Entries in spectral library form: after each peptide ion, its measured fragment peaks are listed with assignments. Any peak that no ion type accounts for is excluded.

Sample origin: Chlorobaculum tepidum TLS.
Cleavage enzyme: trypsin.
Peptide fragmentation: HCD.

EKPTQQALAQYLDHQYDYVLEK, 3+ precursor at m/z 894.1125
199.107 : 0.185 int. PT
200.103 : 0.156 int. QA
215.139 : 0.155 int. LE-CO
225.098 : 0.132 int. DH-CO
230.113 : 0.137 int. TQ
240.134 : 1.000 b2-H2O
243.134 : 0.169 int. LE
253.094 : 0.180 int. DH
258.145 : 0.710 b2
276.155 : 0.358 y2
309.155 : 0.350 int. PTQ-H2O
327.166 : 0.342 int. PTQ
363.166 : 0.146 int. AQY
383.197 : 0.117 b7-H2O²⁺
389.240 : 0.542 y3
455.224 : 0.255 int. PTQQ
488.308 : 0.170 y4
526.262 : 0.351 int. PTQQA
544.215 : 0.121 int. DHQY
597.793 : 0.156 y9²⁺
639.346 : 0.174 int. PTQQAL
651.374 : 0.542 y5
808.400 : 0.245 y20³⁺
929.464 : 0.302 y7
1040.504 : 0.323 y8-NH3
1049.013 : 0.162 y17²⁺
1057.526 : 0.142 y8
1194.580 : 0.327 y9
1309.600 : 0.355 y10
1371.732 : 0.172 b12
1372.735 : 0.188 b12 M+1
1422.688 : 0.237 y11
How sure: 99%

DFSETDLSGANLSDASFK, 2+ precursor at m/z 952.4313
189.086 : 0.165 int. SE-CO
199.072 : 0.116 int. SE-H2O
217.082 : 0.509 int. SE
235.108 : 1.000 a2
263.102 : 0.467 b2
294.182 : 0.119 y2
318.130 : 0.135 int. SET
332.124 : 0.351 b3-H2O
381.213 : 0.255 y3
433.154 : 0.159 int. SETD
452.250 : 0.456 y4
461.166 : 0.133 b4-H2O
567.275 : 0.234 y5
654.309 : 0.436 y6
767.395 : 0.183 y7
881.434 : 0.198 y8
991.483 : 0.166 y10-H2O
1009.494 : 0.545 y10
1096.526 : 0.920 y11
1209.610 : 0.198 y12
1324.642 : 0.233 y13
How sure: 99%

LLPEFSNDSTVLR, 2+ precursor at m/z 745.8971
199.107 : 0.524 int. PE-CO
199.180 : 0.431 a2
201.123 : 0.082 int. TV
227.102 : 0.762 int. PE
227.175 : 0.092 b2
271.176 : 0.065 y2-NH3
288.203 : 0.094 y2
374.171 : 0.125 int. PEF
387.271 : 0.049 y3
575.351 : 0.395 y5
623.809 : 0.070 y11-H2O²⁺
624.300 : 0.087 y11-NH3²⁺
632.811 : 0.391 y11²⁺
690.377 : 0.150 y6
804.420 : 0.297 y7
874.432 : 0.063 y8-NH3
891.453 : 0.615 y8
1038.521 : 1.000 y9
1149.557 : 0.079 y10-H2O
1167.563 : 0.423 y10
1264.619 : 0.513 y11
How sure: 99%

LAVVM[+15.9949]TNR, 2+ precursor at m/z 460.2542
185.128 : 0.987 b2
284.197 : 0.161 b3
286.662 : 0.102 y5-CH4SO²⁺
289.162 : 0.072 y2
318.660 : 0.174 y5²⁺
390.209 : 0.317 y3
473.247 : 0.581 y4-CH4SO
537.245 : 0.653 y4
572.315 : 1.000 y5-CH4SO
636.313 : 0.787 y5
671.384 : 0.941 y6-CH4SO
735.382 : 0.587 y6
742.422 : 0.489 y7-CH4SO
806.418 : 0.319 y7
How sure: 99%

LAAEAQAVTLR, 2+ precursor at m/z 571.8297
185.128 : 0.632 b2
200.103 : 0.170 int. AQ
201.087 : 0.268 int. AE
256.165 : 0.139 b3
272.124 : 0.209 int. AAE
389.251 : 0.229 y3
488.317 : 0.125 y4
559.356 : 0.342 y5
687.415 : 0.609 y6
758.451 : 1.000 y7
887.493 : 0.531 y8
941.498 : 0.169 y9-NH3
958.531 : 0.869 y9
1029.569 : 0.309 y10
How sure: 99%